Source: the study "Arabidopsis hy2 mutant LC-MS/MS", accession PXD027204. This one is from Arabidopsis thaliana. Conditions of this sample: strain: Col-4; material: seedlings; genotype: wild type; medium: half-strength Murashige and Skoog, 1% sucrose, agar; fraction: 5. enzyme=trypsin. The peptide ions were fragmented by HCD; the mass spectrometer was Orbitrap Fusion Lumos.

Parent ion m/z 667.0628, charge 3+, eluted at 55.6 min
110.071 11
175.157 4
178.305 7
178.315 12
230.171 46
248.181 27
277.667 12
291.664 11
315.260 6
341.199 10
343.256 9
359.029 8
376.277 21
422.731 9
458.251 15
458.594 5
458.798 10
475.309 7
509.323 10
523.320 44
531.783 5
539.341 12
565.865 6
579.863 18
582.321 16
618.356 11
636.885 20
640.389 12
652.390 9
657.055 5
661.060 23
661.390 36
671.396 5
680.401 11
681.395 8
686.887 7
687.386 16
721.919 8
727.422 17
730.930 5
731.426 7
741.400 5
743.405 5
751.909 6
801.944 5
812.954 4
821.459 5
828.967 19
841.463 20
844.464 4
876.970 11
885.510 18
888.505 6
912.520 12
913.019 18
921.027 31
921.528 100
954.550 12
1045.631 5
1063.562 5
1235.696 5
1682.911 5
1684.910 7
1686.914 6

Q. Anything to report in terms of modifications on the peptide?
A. Yes, modified as follows: a TMT 6/10/11-plex tag on the N-terminus, a TMT 6/10/11-plex tag on K3 and a TMT 6/10/11-plex tag on K11.

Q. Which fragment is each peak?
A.
230.171	whole tag
315.260	a1
343.256	b1
376.277	y1
458.798	b4^2+
523.320	b5^2+
539.341	y2
579.863	b6^2+
636.885	b7^2+
640.389	y3
661.060	parent-H2O^3+
661.390	parent-NH3^3+
671.396	b8-H2O^2+
680.401	b8^2+
721.919	b9-H2O^2+
727.422	y4
730.930	b9^2+
731.426	b9^2+ M+1
828.967	y10^2+
841.463	y5
954.550	y6
1045.631	b5

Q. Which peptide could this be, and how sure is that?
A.
* [TMT6plex]-LSK[TMT6plex]EEINSTYK[TMT6plex], 99%

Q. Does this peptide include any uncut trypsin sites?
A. 1, C-terminal to K3.

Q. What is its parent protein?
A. Sucrose-phosphate synthase 1 (SPS1, Q94BT0), residues 355 to 365.